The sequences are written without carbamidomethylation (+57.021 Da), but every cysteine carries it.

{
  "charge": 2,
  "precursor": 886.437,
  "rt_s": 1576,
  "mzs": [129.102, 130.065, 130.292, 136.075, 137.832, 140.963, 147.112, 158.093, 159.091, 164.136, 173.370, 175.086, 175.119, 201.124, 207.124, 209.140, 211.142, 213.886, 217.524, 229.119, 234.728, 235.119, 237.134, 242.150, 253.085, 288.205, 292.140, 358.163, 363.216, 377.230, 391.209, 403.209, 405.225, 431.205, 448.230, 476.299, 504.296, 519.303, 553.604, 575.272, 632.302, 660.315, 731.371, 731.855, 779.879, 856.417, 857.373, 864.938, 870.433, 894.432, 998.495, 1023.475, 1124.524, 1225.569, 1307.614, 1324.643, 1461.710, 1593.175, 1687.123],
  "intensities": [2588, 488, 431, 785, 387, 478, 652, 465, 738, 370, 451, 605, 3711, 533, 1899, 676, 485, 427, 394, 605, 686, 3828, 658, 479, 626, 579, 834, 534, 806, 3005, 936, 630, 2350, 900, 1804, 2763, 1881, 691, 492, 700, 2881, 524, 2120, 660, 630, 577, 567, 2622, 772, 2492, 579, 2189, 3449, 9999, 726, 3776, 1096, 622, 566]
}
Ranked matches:
1) (+43.01)-LGPHVTTEYVGPSSER [99%]
Monoisotopic mass: 1770.8537 Da
Cleavages seen: 10 of 15
Source protein: Thrombospondin-2 (THBS2, P35442)
Protein's organism: Homo sapiens
Residues the ladder does not order: L1-G2, G11-E15
Peak labels:
1225.569 → y11
235.119 → PH internal
1324.643 → y12
175.119 → y1
1124.524 → y10
632.302 → y6
129.102 → a1
894.432 → y8
1023.475 → y9
731.371 → y7
207.124 → PH-CO internal
448.230 → b4
1461.710 → y13
391.209 → GPHV internal
292.140 → GPH internal
136.075 → Y immonium
1307.614 → y12-NH3
209.140 → HV-CO internal
237.134 → HV internal
779.879 → y14 2+
201.124 → VT internal
158.093 → y1-NH3

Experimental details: Species: Homo sapiens. The sample: material: lung tissue; clinical group: lung squamous cell carcinoma tumor; method: label-free LC-MS/MS, Q Exactive, basic reversed-phase fractionation; fraction: bRPLC fraction 10. The proteins were cleaved with trypsin. Ion dissociation was performed by HCD.